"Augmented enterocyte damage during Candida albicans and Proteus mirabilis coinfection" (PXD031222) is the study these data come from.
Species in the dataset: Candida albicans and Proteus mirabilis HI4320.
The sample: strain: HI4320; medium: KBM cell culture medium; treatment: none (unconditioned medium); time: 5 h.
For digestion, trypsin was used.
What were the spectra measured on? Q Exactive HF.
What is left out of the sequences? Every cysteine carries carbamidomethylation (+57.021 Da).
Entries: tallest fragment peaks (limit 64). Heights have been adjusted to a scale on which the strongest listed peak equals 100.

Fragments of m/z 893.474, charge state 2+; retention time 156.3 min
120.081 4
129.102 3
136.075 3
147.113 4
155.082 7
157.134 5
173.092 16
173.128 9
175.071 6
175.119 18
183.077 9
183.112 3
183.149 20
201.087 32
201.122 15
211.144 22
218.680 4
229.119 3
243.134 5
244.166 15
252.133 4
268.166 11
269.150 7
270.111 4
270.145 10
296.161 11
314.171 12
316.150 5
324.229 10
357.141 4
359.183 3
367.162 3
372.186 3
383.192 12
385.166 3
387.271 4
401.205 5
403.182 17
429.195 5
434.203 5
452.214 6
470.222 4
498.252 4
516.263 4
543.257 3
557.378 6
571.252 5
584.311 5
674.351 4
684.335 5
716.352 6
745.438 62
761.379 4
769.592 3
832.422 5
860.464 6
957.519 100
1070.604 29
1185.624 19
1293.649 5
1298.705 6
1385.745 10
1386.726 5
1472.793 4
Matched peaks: 175.119 y1; 387.271 y3; 557.378 y5; 745.438 y7; 860.464 y8; 957.519 y9; 1070.604 y10; 1185.624 y11; 1298.705 y12; 1385.745 y13; 1472.793 y14; 201.087 b2; 314.171 b3; 401.205 b4; 716.352 b7; 584.311 y11-H2O++; 183.077 b2-H2O; 296.161 b3-H2O; 383.192 b4-H2O; 470.222 b5-H2O; 173.092 a2; 173.128 int. LS-CO; 175.071 int. SS; 183.112 int. LS-H2O; 183.149 int. IP-CO; 201.122 int. LS; 211.144 int. IP; 229.119 int. LD; 270.111 int. PDG; 316.150 int. SLD; 403.182 int. SSLD; 571.252 int. PDGMGL
Possible sequences:
- EALSSLDIPDGMGLIVR - almost certain
Modified residues: none | Elemental formula: C77H132N20O26S | Explained intensity: 75% | From protein: Ribonuclease E (rne, B4ETC0) | Residues: 153-169 | Neutral mass: 1784.933 Da | Residues whose order the peaks leave open: E1-A2, G11-M12, G13-L14, I15-V16
Likely also present: AVPLLYNALASGEMLPK, charge 2, m/z 893.99; its peaks: 147.113 y1; 244.166 y2; 268.166 b3; 674.351 y6; 832.422 y8; 1293.649 y12